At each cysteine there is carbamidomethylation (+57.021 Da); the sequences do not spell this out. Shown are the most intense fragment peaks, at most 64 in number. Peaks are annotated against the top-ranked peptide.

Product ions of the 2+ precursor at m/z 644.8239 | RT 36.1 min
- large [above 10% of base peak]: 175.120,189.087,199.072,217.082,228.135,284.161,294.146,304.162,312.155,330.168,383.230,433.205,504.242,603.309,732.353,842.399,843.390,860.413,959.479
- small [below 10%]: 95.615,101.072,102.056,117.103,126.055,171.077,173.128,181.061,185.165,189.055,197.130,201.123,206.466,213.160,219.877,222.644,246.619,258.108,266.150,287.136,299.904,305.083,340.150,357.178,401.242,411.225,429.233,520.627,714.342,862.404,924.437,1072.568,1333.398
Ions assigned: immonium Q (101.07) | a1+ (102.06) | internal SI-CO (173.13) | y1+ (175.12) | internal IV-CO (185.17) | a2+ (189.09) | b2-H2O+ (199.07) | internal SI (201.12) | internal IV (213.16) | b2+ (217.08) | internal VQ (228.14) | internal QE (258.11) | y2-NH3+ (287.14) | y2+ (304.16) | b3-H2O+ (312.16) | b3+ (330.17) | internal VQE (357.18) | a4+ (401.24) | b4-H2O+ (411.23) | b4+ (429.23) | y3+ (433.21) | y4+ (504.24) | y5+ (603.31) | y6-H2O+ (714.34) | y6+ (732.35) | y7-H2O+ (842.40) | y7-NH3+ (843.39) | y7+ (860.41) | y8+ (959.48) | y9+ (1072.57)
First choice: ESIVQEVAEER - firm, 99%
Chemical formula: C53H89N15O22
Theoretical neutral mass: 1287.6307 Da
Precursor neutral mass: 1287.633 Da

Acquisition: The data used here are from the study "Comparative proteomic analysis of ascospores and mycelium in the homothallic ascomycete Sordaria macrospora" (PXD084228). Material from Sordaria macrospora was analysed. Digestion: trypsin. Precursors were fragmented using HCD; instrument: Q Exactive HF.